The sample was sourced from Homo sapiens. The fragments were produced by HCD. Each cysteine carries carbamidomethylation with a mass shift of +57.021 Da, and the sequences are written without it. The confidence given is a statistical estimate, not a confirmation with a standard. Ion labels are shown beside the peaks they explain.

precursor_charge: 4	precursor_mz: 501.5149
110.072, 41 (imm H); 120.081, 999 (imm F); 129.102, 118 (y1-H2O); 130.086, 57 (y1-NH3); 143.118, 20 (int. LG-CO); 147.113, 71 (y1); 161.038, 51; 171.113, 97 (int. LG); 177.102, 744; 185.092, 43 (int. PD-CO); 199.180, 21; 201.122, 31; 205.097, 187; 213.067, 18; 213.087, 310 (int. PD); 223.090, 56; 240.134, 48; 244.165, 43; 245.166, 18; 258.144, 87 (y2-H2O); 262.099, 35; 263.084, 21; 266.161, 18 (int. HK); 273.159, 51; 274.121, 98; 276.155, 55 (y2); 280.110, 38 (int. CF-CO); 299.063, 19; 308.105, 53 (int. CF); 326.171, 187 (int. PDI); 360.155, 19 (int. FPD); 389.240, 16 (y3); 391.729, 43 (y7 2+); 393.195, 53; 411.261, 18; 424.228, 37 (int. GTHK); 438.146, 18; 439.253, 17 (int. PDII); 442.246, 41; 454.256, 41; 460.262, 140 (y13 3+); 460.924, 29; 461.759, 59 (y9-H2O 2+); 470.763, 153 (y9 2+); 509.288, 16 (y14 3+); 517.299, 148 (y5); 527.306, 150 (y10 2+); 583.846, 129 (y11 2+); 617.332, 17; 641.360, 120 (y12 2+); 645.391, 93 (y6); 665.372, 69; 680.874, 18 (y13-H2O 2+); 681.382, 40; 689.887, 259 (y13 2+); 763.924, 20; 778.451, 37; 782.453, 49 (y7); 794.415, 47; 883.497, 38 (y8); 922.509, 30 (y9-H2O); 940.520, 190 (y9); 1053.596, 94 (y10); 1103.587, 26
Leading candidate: FLGCFPDIIGTHKGAIEK (0.98)
Formula: C92H143N23O25S; Precursor error: -2.1 ppm; Matched intensity: 68%; Source protein: Sorting nexin-9 (SNX9, Q9Y5X1); Protein's organism: Homo sapiens; Precursor neutral mass: 2002.030 Da; Order not shown by the fragments: F1-C4, G14-A15